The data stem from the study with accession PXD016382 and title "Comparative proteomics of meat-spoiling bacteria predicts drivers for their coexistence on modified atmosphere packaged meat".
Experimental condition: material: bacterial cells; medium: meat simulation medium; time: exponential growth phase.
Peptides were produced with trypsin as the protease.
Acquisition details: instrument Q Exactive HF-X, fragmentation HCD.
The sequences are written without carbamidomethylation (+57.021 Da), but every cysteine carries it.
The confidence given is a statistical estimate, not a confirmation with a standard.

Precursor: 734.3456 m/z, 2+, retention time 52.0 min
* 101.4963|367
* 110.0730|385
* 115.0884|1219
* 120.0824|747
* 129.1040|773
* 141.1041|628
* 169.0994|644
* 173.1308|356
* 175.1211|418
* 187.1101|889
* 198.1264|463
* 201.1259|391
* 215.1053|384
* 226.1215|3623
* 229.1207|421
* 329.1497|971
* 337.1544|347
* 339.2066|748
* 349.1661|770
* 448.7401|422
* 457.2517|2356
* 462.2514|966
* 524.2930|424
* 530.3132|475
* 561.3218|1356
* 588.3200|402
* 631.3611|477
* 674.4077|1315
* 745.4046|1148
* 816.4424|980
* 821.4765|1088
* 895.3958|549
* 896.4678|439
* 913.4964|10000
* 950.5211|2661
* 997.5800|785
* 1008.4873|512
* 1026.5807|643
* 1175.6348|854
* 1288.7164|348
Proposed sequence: DVNMIDSFHFDK (confidence 90%)
Formula: C65H94N16O21S
Calculated monoisotopic mass: 1466.6500 Da
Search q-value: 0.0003
Protein's organism: Carnobacterium maltaromaticum
Precursor neutral mass: 1466.677 Da
Fragment matches: imm H (110.0730), imm F (120.0824), a2 (187.1101), b2 (215.1053), b3 (329.1497), y7 (895.3958), y8 (1008.4873)